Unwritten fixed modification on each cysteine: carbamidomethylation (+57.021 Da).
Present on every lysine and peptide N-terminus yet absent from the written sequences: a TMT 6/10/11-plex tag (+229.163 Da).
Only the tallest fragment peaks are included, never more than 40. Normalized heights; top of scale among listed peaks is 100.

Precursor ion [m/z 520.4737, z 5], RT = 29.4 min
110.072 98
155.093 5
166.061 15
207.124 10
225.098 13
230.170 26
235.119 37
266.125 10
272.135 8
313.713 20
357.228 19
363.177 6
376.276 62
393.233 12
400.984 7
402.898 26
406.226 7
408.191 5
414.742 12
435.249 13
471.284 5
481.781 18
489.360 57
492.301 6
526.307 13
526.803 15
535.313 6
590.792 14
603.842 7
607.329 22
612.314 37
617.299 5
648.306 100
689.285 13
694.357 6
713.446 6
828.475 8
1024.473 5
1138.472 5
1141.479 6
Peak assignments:
376.28,y1 +K
489.36,y2 +L
313.71,y3 2+ +H
713.45,y4 +S
357.23,y4 2+
828.48,y5 +N(+0.98)
414.74,y5 2+
471.28,y6 2+ +L
535.31,y7 2+ +Q
603.84,y8 2+ +H
402.90,y8 3+
435.25,y9 3+ +P
393.23,b1 +Y
492.30,b2 +V
607.33,b3 +D
694.36,b4 +S
1024.47,b7 +SQD
590.79,b8 2+ +R
648.31,b9 2+ +D
406.23,y5-NH3 2+
526.31,y7-H2O 2+
526.80,y7-NH3 2+
207.12,int. PH-CO
225.10,int. SH
235.12,int. PH
266.13,int. HQ
272.14,int. DR
363.18,int. PHQ
110.07,Imm-H
230.17,tag ion
Likeliest peptide: YVDSSQDRDPHQLN(+0.98)SHLK, very high, 99%
Modified residues: deamidation on N14
Chemical formula: C106[13C]8H178N30[15N]2O37
Calculated mass: 2597.3240 Da
Precursor mass error: +3.1 ppm
Explained intensity: 85%
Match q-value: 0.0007
Taxon: Rattus norvegicus
Neutral mass: 2597.332 Da
Order not shown by the fragments: S5-D7

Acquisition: Sample source (organism): Rattus norvegicus. Cleavage enzyme: trypsin. Instrument: Q Exactive (fragmentation by HCD).